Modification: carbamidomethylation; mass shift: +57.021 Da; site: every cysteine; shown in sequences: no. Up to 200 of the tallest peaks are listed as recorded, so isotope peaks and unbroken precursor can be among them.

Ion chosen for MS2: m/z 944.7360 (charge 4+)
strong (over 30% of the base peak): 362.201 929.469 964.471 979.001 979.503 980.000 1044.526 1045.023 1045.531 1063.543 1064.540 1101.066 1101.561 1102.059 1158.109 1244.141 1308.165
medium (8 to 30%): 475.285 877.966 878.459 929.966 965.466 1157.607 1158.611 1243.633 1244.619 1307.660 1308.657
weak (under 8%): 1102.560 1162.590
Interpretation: WAASREEFVRPTQWLVMLLGDQVVDCTILSQK
Match confidence: high, 90%
PTMs: only the fixed ones | Elemental formula: C169H267N45O49S2 | Explained intensity: 96% | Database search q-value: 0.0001 | Protein: Glycine--tRNA ligase beta subunit (glyS, Q88RR9) | Location: 146-177
Interpreted peaks: 1045.02 -> b(17) 2+ isotope; 1063.54 -> y(9); 979.50 -> b(16) 2+ isotope; 1101.56 -> b(18) 2+ isotope; 1044.53 -> b(17) 2+; 1101.07 -> b(18) 2+; 979.00 -> b(16) 2+; 362.20 -> y(3); 1102.06 -> b(18) 2+ 2nd isotope; 964.47 -> y(8); 1045.53 -> b(17) 2+ 2nd isotope; 1158.11 -> b(19) 2+ isotope; 980.00 -> b(16) 2+ 2nd isotope; 1064.54 -> y(9) isotope; 1244.14 -> b(21) 2+ isotope; 1308.17 -> b(22) 2+ isotope; 929.47 -> b(15) 2+; 1157.61 -> b(19) 2+; 1158.61 -> b(19) 2+ 2nd isotope; 1308.66 -> b(22) 2+ 2nd isotope; 475.29 -> y(4); 929.97 -> b(15) 2+ isotope; 965.47 -> y(8) isotope; 1243.63 -> b(21) 2+; 1307.66 -> b(22) 2+; 1102.56 -> b(18) 2+ 3rd isotope

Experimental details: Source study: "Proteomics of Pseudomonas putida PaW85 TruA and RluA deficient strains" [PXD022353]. Species: Pseudomonas putida KT2440. Sample details: strain: PaW85 (KT2440 isogenic); material: whole cells; genotype: rluA deletion; medium: M9 glucose + casamino acids; time: mid-log phase. Cleavage enzyme: trypsin. The data come from LTQ Orbitrap XL.